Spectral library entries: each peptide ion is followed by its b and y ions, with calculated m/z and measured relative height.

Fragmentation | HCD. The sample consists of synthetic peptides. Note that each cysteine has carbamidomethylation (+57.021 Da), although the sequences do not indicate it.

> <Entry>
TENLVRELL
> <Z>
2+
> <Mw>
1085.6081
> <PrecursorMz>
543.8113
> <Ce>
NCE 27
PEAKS
132.102 [130] y(1)
231.098 [519] b(2)
245.186 [60] y(2)
345.140 [200] b(3)
357.201 [20] b(6)^2
421.722 [200] b(7)^2
428.766 [30] y(7)^2
458.225 [90] b(4)
478.264 [80] b(8)^2
493.287 [20] y(8)^2
530.330 [250] y(4)
557.293 [20] b(5)
629.398 [470] y(5)
713.394 [50] b(6)
742.482 [210] y(6)
842.437 [300] b(7)
856.525 [999] y(7)
955.521 [150] b(8)
985.568 [40] y(8)

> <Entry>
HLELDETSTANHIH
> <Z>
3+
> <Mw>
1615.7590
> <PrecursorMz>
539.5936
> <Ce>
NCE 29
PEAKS
156.077 [340] y(1)
251.150 [460] b(2)
269.161 [70] y(2)
296.154 [70] y(5)^2
346.677 [200] y(6)^2
380.193 [90] b(3)
390.193 [270] y(7)^2
419.701 [170] b(7)^2
440.717 [60] y(8)^2
493.277 [270] b(4)
520.263 [300] y(4)
591.300 [420] y(5)
608.304 [729] b(5)
683.815 [90] y(12)^2
692.347 [509] y(6)
731.352 [60] b(13)^2
737.346 [999] b(6)
779.379 [529] y(7)
838.394 [160] b(7)
880.427 [80] y(8)
925.426 [60] b(8)

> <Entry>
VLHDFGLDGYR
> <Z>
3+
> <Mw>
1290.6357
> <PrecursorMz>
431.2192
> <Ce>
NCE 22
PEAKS
175.119 [40] y(1)
198.106 [10] y(3)^2
255.619 [130] y(4)^2
312.161 [60] y(5)^2
335.171 [20] b(6)^2
338.182 [60] y(2)
350.219 [20] b(3)
391.713 [30] b(7)^2
395.204 [480] y(3)
449.227 [100] b(8)^2
465.246 [40] b(4)
510.231 [999] y(4)
540.249 [40] y(9)^2
596.791 [60] y(10)^2
612.314 [30] b(5)
623.315 [50] y(5)
669.336 [619] b(6)
680.336 [30] y(6)
782.420 [90] b(7)

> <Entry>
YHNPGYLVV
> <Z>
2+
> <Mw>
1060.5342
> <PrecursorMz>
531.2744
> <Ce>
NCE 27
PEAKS
118.086 [160] y(1)
217.155 [250] y(2)
301.130 [70] b(2)
330.239 [10] y(3)
366.659 [60] b(6)^2
415.172 [150] b(3)
423.201 [140] b(7)^2
472.735 [70] b(8)^2
569.247 [50] b(5)
647.376 [10] y(6)
732.310 [420] b(6)
845.394 [999] b(7)
944.462 [230] b(8)

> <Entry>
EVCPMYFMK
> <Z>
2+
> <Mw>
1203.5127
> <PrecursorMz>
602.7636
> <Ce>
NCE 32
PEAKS
147.113 [110] y(1)
229.118 [70] b(2)
278.153 [100] y(2)
389.149 [70] b(3)
408.693 [110] y(6)^2
425.222 [180] y(3)
488.708 [120] y(7)^2
588.285 [210] y(4)
719.326 [130] y(5)
816.378 [999] y(6)
976.409 [250] y(7)

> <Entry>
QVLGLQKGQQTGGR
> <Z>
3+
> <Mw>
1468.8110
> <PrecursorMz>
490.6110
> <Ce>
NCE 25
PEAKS
228.134 [110] b(2)
289.162 [40] y(3)
341.218 [30] b(3)
390.210 [80] y(4)
416.225 [90] y(8)^2
480.254 [200] y(9)^2
518.268 [70] y(5)
536.797 [140] y(10)^2
565.307 [819] y(11)^2
621.849 [999] y(12)^2
646.327 [20] y(6)
671.383 [60] y(13)^2
703.348 [110] y(7)
831.443 [40] y(8)

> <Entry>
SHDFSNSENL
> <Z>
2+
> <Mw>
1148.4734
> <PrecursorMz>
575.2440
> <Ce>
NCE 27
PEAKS
132.102 [290] y(1)
225.098 [190] b(2)
246.145 [629] y(2)
340.125 [200] b(3)
388.154 [140] b(7)^2
452.675 [80] b(8)^2
462.219 [50] y(4)
487.194 [310] b(4)
509.697 [60] b(9)^2
574.226 [230] b(5)
688.269 [569] b(6)
775.301 [639] b(7)
904.343 [999] b(8)
1018.386 [470] b(9)